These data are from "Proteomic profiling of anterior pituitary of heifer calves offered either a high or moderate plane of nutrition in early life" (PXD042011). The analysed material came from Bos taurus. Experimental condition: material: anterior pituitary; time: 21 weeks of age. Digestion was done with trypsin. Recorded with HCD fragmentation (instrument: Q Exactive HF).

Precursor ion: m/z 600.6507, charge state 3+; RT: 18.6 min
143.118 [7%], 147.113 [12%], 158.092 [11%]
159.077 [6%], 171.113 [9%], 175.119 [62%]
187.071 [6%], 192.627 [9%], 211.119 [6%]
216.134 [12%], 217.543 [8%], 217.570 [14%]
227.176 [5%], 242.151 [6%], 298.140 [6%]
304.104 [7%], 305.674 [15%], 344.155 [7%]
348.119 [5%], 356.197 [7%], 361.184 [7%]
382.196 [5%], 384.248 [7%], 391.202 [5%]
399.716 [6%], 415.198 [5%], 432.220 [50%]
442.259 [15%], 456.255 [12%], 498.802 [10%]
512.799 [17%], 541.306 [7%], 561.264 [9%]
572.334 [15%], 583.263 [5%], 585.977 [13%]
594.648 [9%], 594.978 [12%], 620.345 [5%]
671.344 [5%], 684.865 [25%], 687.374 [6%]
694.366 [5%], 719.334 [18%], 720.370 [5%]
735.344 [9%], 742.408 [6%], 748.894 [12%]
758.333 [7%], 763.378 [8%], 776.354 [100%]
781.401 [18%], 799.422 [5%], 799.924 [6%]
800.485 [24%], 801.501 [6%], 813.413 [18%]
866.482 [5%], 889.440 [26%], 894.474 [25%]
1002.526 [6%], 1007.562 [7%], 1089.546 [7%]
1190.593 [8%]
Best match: ARRPETSLLGGTEAGER
Assignment confidence: 99%
Runners-up: nothing close
Formula: C73H126N26O27
Monoisotopic mass: 1798.9286 Da
Matched intensity: 73%
Bonds covered: 12 of 16
Protein: Neurosecretory protein VGF (VGF, P86435)
Protein positions: 279-295
Organism: Bos taurus
Order not fixed by the main ion series: A1-R3, P4-E5, G11-T12
Assigned peaks: {"y1": 175.119, "y3": 361.184, "y4": 432.220, "y5": 561.264, "y7": 719.334, "y8": 776.354, "y9": 889.440, "y10": 1002.526, "y11": 1089.546, "y12": 1190.593, "b3": 384.248, "b3 2+": 192.627, "b5 2+": 305.674, "b6 2+": 356.197, "b7 2+": 399.716, "b8 2+": 456.255, "b9 2+": 512.799, "b10 2+": 541.306, "b12 2+": 620.345, "b13 2+": 684.865, "b15 2+": 748.894, "b16 2+": 813.413, "y1-NH3": 158.092, "y3-NH3": 344.155, "y4-NH3": 415.198, "y8-H2O": 758.333, "b2-NH3": 211.119, "b6-NH3": 694.366, "b7-NH3": 781.401, "b7-NH3 2+": 391.202, "b8-NH3": 894.474, "b9-NH3": 1007.562, "prec-H2O 3+": 594.648, "prec-NH3 3+": 594.978, "internal LG-CO": 143.118, "internal GT": 159.077, "internal LG": 171.113, "internal GE": 187.071, "internal LL": 227.176}